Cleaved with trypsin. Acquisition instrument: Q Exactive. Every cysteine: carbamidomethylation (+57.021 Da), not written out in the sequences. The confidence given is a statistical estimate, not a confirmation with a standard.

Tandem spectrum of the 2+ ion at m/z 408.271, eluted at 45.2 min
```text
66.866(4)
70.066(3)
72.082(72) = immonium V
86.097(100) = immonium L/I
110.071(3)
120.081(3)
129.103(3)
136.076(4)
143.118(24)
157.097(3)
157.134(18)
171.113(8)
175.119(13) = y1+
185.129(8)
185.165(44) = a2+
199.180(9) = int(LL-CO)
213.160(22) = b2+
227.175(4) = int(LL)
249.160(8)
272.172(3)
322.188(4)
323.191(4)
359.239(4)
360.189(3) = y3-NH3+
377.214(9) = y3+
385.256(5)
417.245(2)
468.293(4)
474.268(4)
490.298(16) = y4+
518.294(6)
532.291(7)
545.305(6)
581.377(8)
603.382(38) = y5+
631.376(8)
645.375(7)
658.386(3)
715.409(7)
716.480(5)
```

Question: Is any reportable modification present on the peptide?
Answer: No, none.

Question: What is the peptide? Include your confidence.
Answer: VLLLTTR
Probability correct: 99%
Also possible: none

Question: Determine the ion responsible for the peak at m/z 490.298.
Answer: m/z 490.298 is assigned as y4+, that is, the last 4 residues (LTTR), charge 1+.